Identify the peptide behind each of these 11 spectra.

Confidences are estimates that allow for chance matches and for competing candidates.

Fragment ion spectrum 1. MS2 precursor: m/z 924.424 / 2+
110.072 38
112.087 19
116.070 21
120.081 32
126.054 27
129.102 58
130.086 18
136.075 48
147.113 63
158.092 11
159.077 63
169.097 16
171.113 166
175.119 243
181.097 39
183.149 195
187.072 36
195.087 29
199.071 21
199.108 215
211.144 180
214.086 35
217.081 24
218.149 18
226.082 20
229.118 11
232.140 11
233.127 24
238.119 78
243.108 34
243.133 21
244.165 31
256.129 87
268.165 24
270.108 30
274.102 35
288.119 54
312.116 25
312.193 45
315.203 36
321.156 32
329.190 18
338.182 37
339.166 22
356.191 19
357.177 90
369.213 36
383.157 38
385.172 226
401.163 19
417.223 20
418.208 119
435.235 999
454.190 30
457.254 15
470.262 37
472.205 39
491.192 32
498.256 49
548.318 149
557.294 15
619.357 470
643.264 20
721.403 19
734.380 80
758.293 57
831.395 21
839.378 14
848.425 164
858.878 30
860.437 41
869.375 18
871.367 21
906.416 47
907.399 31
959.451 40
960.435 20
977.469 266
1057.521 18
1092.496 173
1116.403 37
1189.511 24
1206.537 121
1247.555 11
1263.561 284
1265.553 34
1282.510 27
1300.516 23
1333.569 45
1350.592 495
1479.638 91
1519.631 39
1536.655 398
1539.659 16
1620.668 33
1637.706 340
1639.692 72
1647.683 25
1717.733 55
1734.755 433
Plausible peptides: {"IPTGESGNDENDALPYR": "99%"}
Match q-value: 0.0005
Fragment annotation: 112.087 is immonium R-NH3, 136.075 is immonium Y, 158.092 is y1-NH3, 159.077 is internal TG, 171.113 is internal PT-CO, 175.119 is y1, 181.097 is internal PT-H2O, 183.149 is a2, 187.072 is internal GE, 199.071 is internal ES-H2O, 199.108 is internal PT, 211.144 is b2, 217.081 is internal ES, 238.119 is internal PTG-H2O, 256.129 is internal PTG, 270.108 is internal TGE-H2O, 274.102 is internal GES, 288.119 is internal TGE, 312.193 is b3, 321.156 is y2-NH3, 338.182 is y2, 369.213 is b4, 385.172 is internal PTGE, 417.223 is y3-H2O, 418.208 is y3-NH3, 435.235 is y3, 470.262 is a5, 472.205 is internal PTGES, 498.256 is b5, 548.318 is y4, 619.357 is y5, 734.380 is y6, 831.395 is y7-NH3, 848.425 is y7, 858.878 is y16-H2O(2+), 959.451 is y8-H2O, 960.435 is y8-NH3, 977.469 is y8, 1092.496 is y9, 1189.511 is y10-NH3, 1206.537 is y10, 1263.561 is y11, 1282.510 is b13-H2O, 1333.569 is y12-NH3, 1350.592 is y12, 1479.638 is y13, 1519.631 is y14-NH3, 1536.655 is y14, 1620.668 is y15-NH3, 1637.706 is y15, 1717.733 is y16-NH3, 1734.755 is y16

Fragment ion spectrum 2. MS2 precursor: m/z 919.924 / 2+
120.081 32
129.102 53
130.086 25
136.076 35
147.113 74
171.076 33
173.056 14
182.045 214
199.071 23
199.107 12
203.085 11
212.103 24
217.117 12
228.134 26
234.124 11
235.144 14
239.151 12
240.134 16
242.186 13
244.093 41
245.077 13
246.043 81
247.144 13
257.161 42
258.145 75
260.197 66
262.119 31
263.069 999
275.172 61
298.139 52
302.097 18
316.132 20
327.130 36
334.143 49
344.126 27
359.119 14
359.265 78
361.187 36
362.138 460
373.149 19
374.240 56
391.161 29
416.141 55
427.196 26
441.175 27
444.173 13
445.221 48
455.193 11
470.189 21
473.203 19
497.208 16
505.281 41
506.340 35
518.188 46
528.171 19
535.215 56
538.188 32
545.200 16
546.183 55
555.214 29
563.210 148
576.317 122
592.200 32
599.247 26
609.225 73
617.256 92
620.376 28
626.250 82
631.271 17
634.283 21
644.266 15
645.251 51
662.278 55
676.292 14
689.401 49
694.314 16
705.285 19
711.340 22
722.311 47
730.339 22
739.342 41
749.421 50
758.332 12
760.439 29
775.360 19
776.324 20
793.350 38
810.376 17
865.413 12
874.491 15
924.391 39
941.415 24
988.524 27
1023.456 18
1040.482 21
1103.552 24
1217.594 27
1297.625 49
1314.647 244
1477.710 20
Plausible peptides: {"DM(+15.99)VYPNDNNAIAMVQK": "99%"}
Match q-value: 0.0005
Fragment annotation: 129.102 is y1-H2O, 130.086 is y1-NH3, 136.076 is immonium Y, 147.113 is y1, 199.071 is b2-CH4SO, 203.085 is internal AM, 212.103 is internal PN, 228.134 is internal VQ, 257.161 is y2-H2O, 258.145 is y2-NH3, 263.069 is b2, 275.172 is y2, 298.139 is b3-CH4SO, 327.130 is internal PND, 334.143 is a3, 344.126 is b3-H2O, 362.138 is b3, 374.240 is y3, 441.175 is internal PNDN, 505.281 is y4, 555.214 is internal PNDNN, 576.317 is y5, 626.250 is internal PNDNNA, 689.401 is y6, 760.439 is y7, 988.524 is y9, 1103.552 is y10, 1217.594 is y11, 1297.625 is y12-NH3, 1314.647 is y12, 1477.710 is y13

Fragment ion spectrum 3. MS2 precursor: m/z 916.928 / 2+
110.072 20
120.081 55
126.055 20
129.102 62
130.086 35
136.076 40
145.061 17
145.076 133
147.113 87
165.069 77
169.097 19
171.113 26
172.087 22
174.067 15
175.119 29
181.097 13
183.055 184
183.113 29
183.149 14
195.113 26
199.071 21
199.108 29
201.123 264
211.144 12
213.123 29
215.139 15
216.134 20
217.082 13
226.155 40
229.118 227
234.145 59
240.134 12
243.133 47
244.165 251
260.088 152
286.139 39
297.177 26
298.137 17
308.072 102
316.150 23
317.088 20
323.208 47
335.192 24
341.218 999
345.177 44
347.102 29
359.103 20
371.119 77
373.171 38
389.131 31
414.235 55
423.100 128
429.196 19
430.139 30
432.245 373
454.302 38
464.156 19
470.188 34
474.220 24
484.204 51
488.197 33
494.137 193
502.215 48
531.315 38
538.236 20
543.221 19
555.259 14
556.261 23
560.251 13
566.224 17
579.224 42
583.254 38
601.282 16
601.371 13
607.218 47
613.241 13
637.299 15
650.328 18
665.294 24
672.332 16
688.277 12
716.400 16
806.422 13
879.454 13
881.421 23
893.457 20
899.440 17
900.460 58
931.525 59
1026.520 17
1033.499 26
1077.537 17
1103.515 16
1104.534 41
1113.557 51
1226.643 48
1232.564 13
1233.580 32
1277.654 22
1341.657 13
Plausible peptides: {"M(+15.99)C(+57.02)DAIISFANYVPTSK": "99%"}
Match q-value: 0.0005
Fragment annotation: 120.081 is immonium F, 129.102 is y1-H2O, 130.086 is y1-NH3, 136.076 is immonium Y, 147.113 is y1, 216.134 is y2-H2O, 234.145 is y2, 286.139 is internal PTS, 308.072 is b2, 335.192 is y3, 347.102 is internal C(+57.02)DA, 359.103 is b3-CH4SO, 414.235 is y4-H2O, 423.100 is b3, 430.139 is b4-CH4SO, 432.245 is y4, 494.137 is b4, 531.315 is y5, 543.221 is b5-CH4SO, 579.224 is a5, 607.218 is b5, 879.454 is y8, 1026.520 is y9, 1113.557 is y10, 1226.643 is y11

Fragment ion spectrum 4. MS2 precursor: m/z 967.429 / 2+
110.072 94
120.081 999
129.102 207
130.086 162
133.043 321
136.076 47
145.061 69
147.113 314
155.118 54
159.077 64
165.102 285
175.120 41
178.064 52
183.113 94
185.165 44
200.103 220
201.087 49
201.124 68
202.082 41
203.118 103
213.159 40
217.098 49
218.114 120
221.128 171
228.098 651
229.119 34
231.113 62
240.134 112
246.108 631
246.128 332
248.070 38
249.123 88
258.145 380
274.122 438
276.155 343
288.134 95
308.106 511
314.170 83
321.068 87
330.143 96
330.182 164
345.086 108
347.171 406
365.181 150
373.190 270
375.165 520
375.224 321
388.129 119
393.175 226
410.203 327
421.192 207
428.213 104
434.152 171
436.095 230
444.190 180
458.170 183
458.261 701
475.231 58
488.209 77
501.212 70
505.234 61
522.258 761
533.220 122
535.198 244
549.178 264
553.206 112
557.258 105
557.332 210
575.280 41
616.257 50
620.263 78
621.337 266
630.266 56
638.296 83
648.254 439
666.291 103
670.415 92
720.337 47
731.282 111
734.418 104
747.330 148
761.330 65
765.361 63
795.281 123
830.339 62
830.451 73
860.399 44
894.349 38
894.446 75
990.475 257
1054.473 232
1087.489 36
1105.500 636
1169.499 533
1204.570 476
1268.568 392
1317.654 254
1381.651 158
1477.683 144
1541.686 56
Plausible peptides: {"SGTFC(+57.02)LVDC(+57.02)C(+57.02)LVM(+15.99)VEK": "99%"}
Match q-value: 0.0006 | Protein match: protein-tyrosine-phosphatase (LOC118263451, A0A9R0EFY4)
Fragment annotation: 120.081 is immonium F, 129.102 is y1-H2O, 130.086 is y1-NH3, 133.043 is immonium C(cam), 145.061 is b2, 147.113 is y1, 159.077 is internal GT, 185.165 is internal LV-CO, 201.124 is internal VE-CO, 213.159 is internal LV, 218.114 is a3, 221.128 is internal TF-CO, 228.098 is b3-H2O, 229.119 is internal VE, 231.113 is internal TF-H2O, 246.108 is b3, 246.128 is internal C(+57.02)L-CO, 249.123 is internal TF, 258.145 is y2-H2O, 274.122 is internal C(+57.02)L, 276.155 is y2, 308.106 is internal FC(+57.02), 321.068 is internal C(+57.02)C(+57.02), 365.181 is a4, 373.190 is internal C(+57.02)LV, 375.165 is b4-H2O, 375.224 is y3, 393.175 is b4, 421.192 is internal FC(+57.02)L, 434.152 is internal C(+57.02)C(+57.02)L, 436.095 is internal DC(+57.02)C(+57.02), 458.261 is y4-CH4SO, 505.234 is y4-NH3, 522.258 is y4, 533.220 is internal C(+57.02)C(+57.02)LV, 535.198 is b5-H2O, 549.178 is internal DC(+57.02)C(+57.02)L, 553.206 is b5, 557.332 is y5-CH4SO, 638.296 is a6, 666.291 is b6, 670.415 is y6-CH4SO, 734.418 is y6, 765.361 is b7, 894.446 is y7, 990.475 is y8-CH4SO, 1054.473 is y8, 1105.500 is y9-CH4SO, 1169.499 is y9, 1204.570 is y10-CH4SO, 1268.568 is y10, 1317.654 is y11-CH4SO, 1381.651 is y11, 1477.683 is y12-CH4SO, 1541.686 is y12

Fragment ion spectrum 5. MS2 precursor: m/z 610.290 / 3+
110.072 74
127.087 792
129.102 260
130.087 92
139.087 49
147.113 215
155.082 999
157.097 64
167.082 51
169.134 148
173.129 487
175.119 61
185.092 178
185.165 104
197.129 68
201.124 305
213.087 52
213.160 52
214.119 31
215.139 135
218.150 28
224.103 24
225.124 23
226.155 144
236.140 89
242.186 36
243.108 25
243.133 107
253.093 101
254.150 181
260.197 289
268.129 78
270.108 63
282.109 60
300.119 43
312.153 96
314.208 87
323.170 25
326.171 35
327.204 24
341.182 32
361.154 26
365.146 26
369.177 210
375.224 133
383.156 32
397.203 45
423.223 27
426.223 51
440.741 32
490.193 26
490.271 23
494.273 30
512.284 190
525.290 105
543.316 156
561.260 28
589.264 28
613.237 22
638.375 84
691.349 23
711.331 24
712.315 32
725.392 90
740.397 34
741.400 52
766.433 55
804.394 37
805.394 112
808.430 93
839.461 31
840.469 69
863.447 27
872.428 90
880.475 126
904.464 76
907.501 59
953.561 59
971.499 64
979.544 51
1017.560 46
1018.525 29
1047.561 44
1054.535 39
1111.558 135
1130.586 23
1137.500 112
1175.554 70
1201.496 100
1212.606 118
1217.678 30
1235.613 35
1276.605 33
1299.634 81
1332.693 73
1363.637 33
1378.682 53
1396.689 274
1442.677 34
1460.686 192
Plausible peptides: {"GPVDPSTGM(+15.99)VM(+15.99)NVHDLK": "99%"}
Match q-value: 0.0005 | Protein match: 6-pyruvoyl tetrahydrobiopterin synthase (LOC118277296, A0A2H1WJT7)
Fragment annotation: 110.072 is immonium H, 127.087 is a2, 129.102 is y1-H2O, 130.087 is y1-NH3, 147.113 is y1, 155.082 is b2, 157.097 is internal PS-CO, 167.082 is internal PS-H2O, 169.134 is internal PV-CO, 185.092 is internal PS, 197.129 is internal PV, 213.087 is internal DP, 214.119 is internal NV, 226.155 is a3, 236.140 is b3-H2O, 242.186 is y2-H2O, 253.093 is internal HD, 254.150 is b3, 260.197 is y2, 282.109 is internal DPS-H2O, 300.119 is internal DPS, 312.153 is internal PVD, 341.182 is a4, 361.154 is internal VM(+15.99)N, 369.177 is b4, 375.224 is y3, 494.273 is y4-H2O, 512.284 is y4, 589.264 is internal PSTGM(+15.99)V, 711.331 is b8, 725.392 is y6, 808.430 is y7-CH4SO, 872.428 is y7, 907.501 is y8-CH4SO, 971.499 is y8, 1054.535 is y9-CH4SO, 1111.558 is y10-CH4SO, 1175.554 is y10, 1201.496 is b12-NH3, 1212.606 is y11-CH4SO, 1276.605 is y11, 1299.634 is y12-CH4SO, 1363.637 is y12, 1396.689 is y13-CH4SO, 1442.677 is y13-H2O, 1460.686 is y13

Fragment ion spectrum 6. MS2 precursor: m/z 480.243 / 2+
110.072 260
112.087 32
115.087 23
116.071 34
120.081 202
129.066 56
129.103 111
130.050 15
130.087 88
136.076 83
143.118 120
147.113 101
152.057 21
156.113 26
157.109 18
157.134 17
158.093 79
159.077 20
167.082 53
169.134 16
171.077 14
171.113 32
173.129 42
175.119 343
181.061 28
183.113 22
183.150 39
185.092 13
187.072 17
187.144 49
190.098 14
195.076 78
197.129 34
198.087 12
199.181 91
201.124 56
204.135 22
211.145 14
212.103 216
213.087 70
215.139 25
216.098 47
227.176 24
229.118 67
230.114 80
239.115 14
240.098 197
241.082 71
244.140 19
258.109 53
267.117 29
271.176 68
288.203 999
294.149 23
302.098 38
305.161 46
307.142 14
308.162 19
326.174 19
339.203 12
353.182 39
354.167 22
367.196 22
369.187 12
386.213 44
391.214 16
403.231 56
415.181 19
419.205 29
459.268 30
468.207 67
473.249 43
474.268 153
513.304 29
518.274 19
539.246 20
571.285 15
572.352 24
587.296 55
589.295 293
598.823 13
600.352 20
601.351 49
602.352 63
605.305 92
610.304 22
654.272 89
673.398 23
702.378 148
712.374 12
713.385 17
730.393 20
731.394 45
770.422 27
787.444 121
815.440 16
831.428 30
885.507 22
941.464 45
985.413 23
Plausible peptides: {"QEIDADLR": "99%"}
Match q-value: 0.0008
Fragment annotation: 112.087 is immonium R-NH3, 157.109 is y1-H2O, 158.093 is y1-NH3, 159.077 is internal DA-CO, 175.119 is y1, 187.072 is internal DA, 201.124 is internal ID-CO, 229.118 is internal ID, 230.114 is a2, 240.098 is b2-H2O, 241.082 is b2-NH3, 258.109 is b2, 271.176 is y2-NH3, 288.203 is y2, 302.098 is internal DAD, 353.182 is b3-H2O, 354.167 is b3-NH3, 403.231 is y3, 415.181 is internal IDAD, 468.207 is b4-H2O, 474.268 is y4, 539.246 is b5-H2O, 571.285 is y5-H2O, 589.295 is y5, 654.272 is b6-H2O, 702.378 is y6, 831.428 is y7

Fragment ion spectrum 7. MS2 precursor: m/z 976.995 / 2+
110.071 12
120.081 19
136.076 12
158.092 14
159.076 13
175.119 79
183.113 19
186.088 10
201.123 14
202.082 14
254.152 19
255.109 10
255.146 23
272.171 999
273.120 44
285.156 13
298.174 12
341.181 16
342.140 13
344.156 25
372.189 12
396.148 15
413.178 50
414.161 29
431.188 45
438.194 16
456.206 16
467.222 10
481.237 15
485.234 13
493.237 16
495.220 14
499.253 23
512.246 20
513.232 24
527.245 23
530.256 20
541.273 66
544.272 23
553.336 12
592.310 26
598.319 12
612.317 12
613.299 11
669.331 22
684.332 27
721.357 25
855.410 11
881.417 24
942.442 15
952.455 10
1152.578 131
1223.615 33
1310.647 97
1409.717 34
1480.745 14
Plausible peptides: {"ISASNAVSAPLSWQPGDPR": "99%"}
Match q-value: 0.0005
Fragment annotation: 158.092 is y1-NH3, 159.076 is internal SA, 175.119 is y1, 183.113 is b2-H2O, 186.088 is internal NA, 201.123 is b2, 202.082 is internal SN, 254.152 is b3-H2O, 255.109 is internal ASN-H2O, 255.146 is y2-NH3, 272.171 is y2, 273.120 is internal ASN, 285.156 is internal NAV, 298.174 is internal PLS, 341.181 is b4-H2O, 344.156 is internal ASNA, 372.189 is internal SNAV, 456.206 is b5-NH3, 527.245 is b6-NH3, 541.273 is y5, 544.272 is b6, 612.317 is y11(2+), 669.331 is y6, 855.410 is y7, 942.442 is y8, 1152.578 is y10, 1223.615 is y11, 1310.647 is y12, 1409.717 is y13, 1480.745 is y14

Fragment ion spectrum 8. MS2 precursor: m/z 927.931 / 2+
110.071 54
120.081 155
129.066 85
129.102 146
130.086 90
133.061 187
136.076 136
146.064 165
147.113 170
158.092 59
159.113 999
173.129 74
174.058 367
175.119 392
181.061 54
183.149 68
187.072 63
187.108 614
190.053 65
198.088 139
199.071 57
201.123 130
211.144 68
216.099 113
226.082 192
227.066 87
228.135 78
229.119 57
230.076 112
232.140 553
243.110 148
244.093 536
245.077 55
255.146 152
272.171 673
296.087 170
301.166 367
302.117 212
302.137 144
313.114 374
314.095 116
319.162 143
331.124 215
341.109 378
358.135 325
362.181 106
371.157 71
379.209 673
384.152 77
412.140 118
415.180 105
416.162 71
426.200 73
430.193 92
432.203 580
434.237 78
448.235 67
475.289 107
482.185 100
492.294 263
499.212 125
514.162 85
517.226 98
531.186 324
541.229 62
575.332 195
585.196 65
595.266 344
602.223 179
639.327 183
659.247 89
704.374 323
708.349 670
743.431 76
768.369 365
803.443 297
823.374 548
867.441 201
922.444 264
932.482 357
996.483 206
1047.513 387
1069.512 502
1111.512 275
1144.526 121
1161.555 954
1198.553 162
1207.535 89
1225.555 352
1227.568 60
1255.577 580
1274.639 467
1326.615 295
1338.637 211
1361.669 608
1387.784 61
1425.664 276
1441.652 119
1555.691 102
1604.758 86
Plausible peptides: {"SVDQSLNDEVEM(+15.99)IFGR": "99%"}
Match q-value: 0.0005 | Protein match: Uncharacterized protein LOC118267784 isoform X1 (LOC118267784, A0A9R0D2H3)
Fragment annotation: 120.081 is immonium F, 158.092 is y1-NH3, 159.113 is a2, 175.119 is y1, 187.108 is b2, 232.140 is y2, 302.137 is b3, 313.114 is internal DQS-H2O, 331.124 is internal DQS, 362.181 is y3-NH3, 379.209 is y3, 430.193 is b4, 492.294 is y4, 499.212 is b5-H2O, 517.226 is b5, 575.332 is y5-CH4SO, 639.327 is y5, 704.374 is y6-CH4SO, 768.369 is y6, 803.443 is y7-CH4SO, 867.441 is y7, 932.482 is y8-CH4SO, 996.483 is y8, 1047.513 is y9-CH4SO, 1111.512 is y9, 1161.555 is y10-CH4SO, 1207.535 is y10-H2O, 1225.555 is y10, 1274.639 is y11-CH4SO, 1338.637 is y11, 1361.669 is y12-CH4SO, 1425.664 is y12, 1604.758 is y14-CH4SO

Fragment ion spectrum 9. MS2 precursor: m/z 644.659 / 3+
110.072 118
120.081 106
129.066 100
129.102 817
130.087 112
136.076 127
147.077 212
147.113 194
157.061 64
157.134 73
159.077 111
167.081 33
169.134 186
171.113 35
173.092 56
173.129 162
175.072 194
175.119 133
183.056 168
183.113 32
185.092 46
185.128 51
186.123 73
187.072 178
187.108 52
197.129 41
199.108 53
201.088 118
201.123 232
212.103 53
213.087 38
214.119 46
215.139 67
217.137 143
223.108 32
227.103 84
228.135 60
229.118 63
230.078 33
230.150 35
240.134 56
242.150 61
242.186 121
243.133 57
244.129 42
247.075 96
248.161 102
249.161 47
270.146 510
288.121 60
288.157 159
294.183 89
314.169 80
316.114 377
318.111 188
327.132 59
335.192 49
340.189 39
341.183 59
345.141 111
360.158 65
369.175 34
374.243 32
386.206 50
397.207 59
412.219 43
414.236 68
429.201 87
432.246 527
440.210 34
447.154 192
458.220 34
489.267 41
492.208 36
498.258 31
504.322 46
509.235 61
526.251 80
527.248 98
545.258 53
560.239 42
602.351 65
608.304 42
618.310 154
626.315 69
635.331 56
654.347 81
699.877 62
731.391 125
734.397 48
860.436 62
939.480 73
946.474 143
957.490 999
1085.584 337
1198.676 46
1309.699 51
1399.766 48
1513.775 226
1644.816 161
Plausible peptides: {"SSLMDAEIKPEIGEPSTK": "99%"}
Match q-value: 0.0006
Fragment annotation: 129.102 is y1-H2O, 130.087 is y1-NH3, 147.077 is a2, 147.113 is y1, 157.061 is b2-H2O, 175.072 is b2, 230.150 is y2-H2O, 248.161 is y2, 270.146 is b3-H2O, 288.157 is b3, 314.169 is internal AEI, 316.114 is internal DAE, 318.111 is internal MDA, 335.192 is y3, 340.189 is internal PEI, 360.158 is internal LMD, 397.207 is internal PEIG, 414.236 is y4-H2O, 429.201 is internal DAEI, 432.246 is y4, 447.154 is internal MDAE, 526.251 is internal PEIGE, 618.310 is y6, 699.877 is y13(2+), 731.391 is y7, 860.436 is y8, 939.480 is y9-H2O, 957.490 is y9, 1085.584 is y10, 1198.676 is y11, 1309.699 is y12-H2O, 1513.775 is y14, 1644.816 is y15

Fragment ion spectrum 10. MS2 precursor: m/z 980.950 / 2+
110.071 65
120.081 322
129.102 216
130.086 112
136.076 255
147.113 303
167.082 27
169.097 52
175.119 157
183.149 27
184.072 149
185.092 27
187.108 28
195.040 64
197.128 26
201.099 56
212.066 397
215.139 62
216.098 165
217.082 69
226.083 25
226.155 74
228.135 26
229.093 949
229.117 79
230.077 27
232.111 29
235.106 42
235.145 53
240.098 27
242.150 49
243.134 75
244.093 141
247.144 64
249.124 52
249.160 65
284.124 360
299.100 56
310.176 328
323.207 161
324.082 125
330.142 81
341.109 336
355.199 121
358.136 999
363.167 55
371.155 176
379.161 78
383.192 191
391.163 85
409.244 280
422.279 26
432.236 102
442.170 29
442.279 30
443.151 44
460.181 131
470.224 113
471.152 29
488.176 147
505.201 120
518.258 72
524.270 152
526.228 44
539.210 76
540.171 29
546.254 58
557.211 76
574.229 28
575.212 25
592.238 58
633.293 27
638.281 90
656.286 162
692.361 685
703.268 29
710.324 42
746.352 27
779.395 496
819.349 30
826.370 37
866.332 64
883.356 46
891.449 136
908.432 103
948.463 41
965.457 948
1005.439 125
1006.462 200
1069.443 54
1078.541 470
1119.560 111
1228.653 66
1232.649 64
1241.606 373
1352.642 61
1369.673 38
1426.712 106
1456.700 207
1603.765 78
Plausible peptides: {"NNEFSQYIGESPADVYK": "99%"}
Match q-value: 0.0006
Fragment annotation: 120.081 is immonium F, 129.102 is y1-H2O, 130.086 is y1-NH3, 136.076 is immonium Y, 147.113 is y1, 167.082 is internal SP-H2O, 169.097 is internal PA, 185.092 is internal SP, 201.099 is a2, 212.066 is b2-NH3, 216.098 is internal SQ, 217.082 is internal ES, 226.083 is internal NE-H2O, 229.093 is b2, 235.106 is internal FS, 244.093 is internal NE, 284.124 is internal PAD, 310.176 is y2, 330.142 is a3, 341.109 is b3-NH3, 358.136 is b3, 363.167 is internal FSQ, 371.155 is internal GESP, 379.161 is internal SQY, 383.192 is internal PADV, 391.163 is internal NEF, 409.244 is y3, 488.176 is b4-NH3, 505.201 is b4, 524.270 is y4, 526.228 is internal FSQY, 546.254 is internal PADVY, 574.229 is b5-H2O, 575.212 is b5-NH3, 592.238 is b5, 692.361 is y6, 703.268 is b6-NH3, 779.395 is y7, 866.332 is b7-NH3, 883.356 is b7, 908.432 is y8, 965.457 is y9, 1078.541 is y10, 1241.606 is y11, 1352.642 is y12-NH3, 1369.673 is y12, 1456.700 is y13, 1603.765 is y14

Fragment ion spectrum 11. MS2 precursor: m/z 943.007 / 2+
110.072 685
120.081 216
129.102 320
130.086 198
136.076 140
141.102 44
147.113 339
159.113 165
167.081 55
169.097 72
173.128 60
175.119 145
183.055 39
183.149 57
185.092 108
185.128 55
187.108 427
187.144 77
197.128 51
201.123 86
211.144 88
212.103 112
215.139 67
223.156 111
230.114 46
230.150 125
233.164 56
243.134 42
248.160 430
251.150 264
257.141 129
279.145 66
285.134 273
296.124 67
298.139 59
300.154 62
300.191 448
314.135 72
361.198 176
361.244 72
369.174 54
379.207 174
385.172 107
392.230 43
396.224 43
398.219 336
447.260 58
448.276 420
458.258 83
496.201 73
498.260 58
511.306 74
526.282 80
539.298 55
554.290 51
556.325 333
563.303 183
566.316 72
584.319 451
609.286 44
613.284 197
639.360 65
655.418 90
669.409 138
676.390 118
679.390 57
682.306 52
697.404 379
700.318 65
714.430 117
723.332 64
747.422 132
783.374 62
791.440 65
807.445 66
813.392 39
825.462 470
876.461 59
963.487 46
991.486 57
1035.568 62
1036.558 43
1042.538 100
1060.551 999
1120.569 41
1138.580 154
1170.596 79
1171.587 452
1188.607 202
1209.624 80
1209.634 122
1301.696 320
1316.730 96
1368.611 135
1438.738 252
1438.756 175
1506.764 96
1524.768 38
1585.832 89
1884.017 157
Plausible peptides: {"SVLFHLQPSEALDSLTK": "99%"}
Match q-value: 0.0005
Fragment annotation: 110.072 is immonium H, 120.081 is immonium F, 129.102 is y1-H2O, 130.086 is y1-NH3, 147.113 is y1, 159.113 is a2, 167.081 is internal PS-H2O, 169.097 is b2-H2O, 173.128 is internal SL-CO, 185.092 is internal PS, 185.128 is internal AL, 187.108 is b2, 187.144 is internal LT-CO, 197.128 is internal LT-H2O, 201.123 is internal SL, 215.139 is internal LT, 223.156 is internal HL-CO, 230.150 is y2-H2O, 248.160 is y2, 251.150 is internal HL, 257.141 is internal FH-CO, 285.134 is internal FH, 296.124 is internal PSE-H2O, 300.154 is internal ALD, 300.191 is b3, 314.135 is internal PSE, 361.244 is y3, 379.207 is internal HLQ, 385.172 is internal PSEA, 398.219 is internal LFH, 447.260 is b4, 448.276 is y4, 511.306 is internal LFHL, 556.325 is a5, 563.303 is y5, 584.319 is b5, 613.284 is internal PSEALD, 669.409 is a6, 676.390 is y6, 679.390 is b6-H2O, 697.404 is b6, 747.422 is y7, 807.445 is b7-H2O, 825.462 is b7, 876.461 is y8, 1042.538 is y10-H2O, 1060.551 is y10, 1120.569 is b10-H2O, 1138.580 is b10, 1170.596 is y11-H2O, 1171.587 is y11-NH3, 1188.607 is y11, 1209.624 is b11, 1301.696 is y12, 1438.756 is y13, 1506.764 is b14-H2O, 1524.768 is b14, 1585.832 is y14

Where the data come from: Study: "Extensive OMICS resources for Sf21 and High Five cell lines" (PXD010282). The study covers Spodoptera frugiperda and Trichoplusia ni. enzyme=trypsin. Note that fragments of known charge are reported as if singly charged.